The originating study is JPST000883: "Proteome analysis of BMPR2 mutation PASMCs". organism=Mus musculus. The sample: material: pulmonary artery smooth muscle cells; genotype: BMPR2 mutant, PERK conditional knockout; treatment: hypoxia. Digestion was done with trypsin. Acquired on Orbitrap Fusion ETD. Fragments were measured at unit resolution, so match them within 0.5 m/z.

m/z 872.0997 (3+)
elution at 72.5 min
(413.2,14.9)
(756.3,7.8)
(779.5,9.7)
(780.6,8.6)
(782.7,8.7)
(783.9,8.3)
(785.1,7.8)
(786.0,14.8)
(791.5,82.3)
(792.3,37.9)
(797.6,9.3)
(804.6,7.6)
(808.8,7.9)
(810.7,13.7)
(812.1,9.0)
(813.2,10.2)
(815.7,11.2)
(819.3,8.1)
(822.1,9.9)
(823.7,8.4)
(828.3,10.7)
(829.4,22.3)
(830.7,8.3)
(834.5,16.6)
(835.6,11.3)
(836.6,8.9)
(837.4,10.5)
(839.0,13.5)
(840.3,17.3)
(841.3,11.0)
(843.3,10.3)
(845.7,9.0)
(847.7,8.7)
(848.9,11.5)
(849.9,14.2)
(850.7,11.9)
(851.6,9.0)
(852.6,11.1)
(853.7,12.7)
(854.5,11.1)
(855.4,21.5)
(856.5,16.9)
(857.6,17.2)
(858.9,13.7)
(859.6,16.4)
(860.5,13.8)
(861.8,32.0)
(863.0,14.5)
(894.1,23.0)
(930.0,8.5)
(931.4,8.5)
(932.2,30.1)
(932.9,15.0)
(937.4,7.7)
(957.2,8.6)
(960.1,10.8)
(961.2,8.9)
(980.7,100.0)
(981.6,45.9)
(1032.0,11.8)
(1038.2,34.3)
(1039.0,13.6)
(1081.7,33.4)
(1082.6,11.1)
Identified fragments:
932.2: y16^2
980.7: y17^2 +P
1038.2: y18^2 +D
1081.7: y19^2 +S
791.5: y21^3 +PL
937.4: b9-17
Peptide: C[Pyro-carbamidomethyl]VPLSDPDSNFQGLQAHLLQHVR - very low, 35%; alternatively something unlisted - moderate, 65%
Precursor neutral mass: 2613.277 Da